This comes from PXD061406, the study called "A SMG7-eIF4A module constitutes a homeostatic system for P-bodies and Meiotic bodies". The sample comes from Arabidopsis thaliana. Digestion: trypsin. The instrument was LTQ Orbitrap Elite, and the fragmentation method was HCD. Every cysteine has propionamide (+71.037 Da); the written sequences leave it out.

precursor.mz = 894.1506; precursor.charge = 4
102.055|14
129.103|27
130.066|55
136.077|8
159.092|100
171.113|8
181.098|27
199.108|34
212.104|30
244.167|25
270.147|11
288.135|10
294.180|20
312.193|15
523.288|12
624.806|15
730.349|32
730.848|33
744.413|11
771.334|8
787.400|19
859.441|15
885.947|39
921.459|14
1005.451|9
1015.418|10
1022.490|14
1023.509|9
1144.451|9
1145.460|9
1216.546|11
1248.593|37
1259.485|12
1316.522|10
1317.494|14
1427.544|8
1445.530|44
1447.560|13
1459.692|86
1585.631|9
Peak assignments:
mz,ion
102.055,imm. E
129.103,y1-H2O
136.077,imm. Y
159.092,imm. W
171.113,internal PT-CO
181.098,internal PT-H2O
199.108,internal PT
212.104,internal PN
244.167,y2
270.147,internal TAP
288.135,internal WT
312.193,internal PTI
523.288,internal PTIPN
624.806,y10^2+
730.349,y12^2+
730.848,y12^2+ isotope
744.413,y6
771.334,b6
859.441,y7
885.947,y15^2+
921.459,y16^2+
1005.451,y8-NH3
1015.418,b8
1022.490,y8
1144.451,b9
1145.460,b9 isotope
1248.593,y10
1259.485,b10
1427.544,b12-H2O
1445.530,b12
1459.692,y12
Best candidate: KPEDWDDEEDGEWTAPTIPNPEYN(+0.98)GEWKPK [90%]
Modified residues: deamidation on N24
Monoisotopic mass: 3572.5532 Da
Intensity explained: 82%
Bonds covered: 13 of 29
Observed mass: 3572.573 Da
Order taken from the database: K1-D6, D7-E8, G11-E12, W13-T14, P16-I18, P19-N20, P21-E22, G25-K28, P29-K30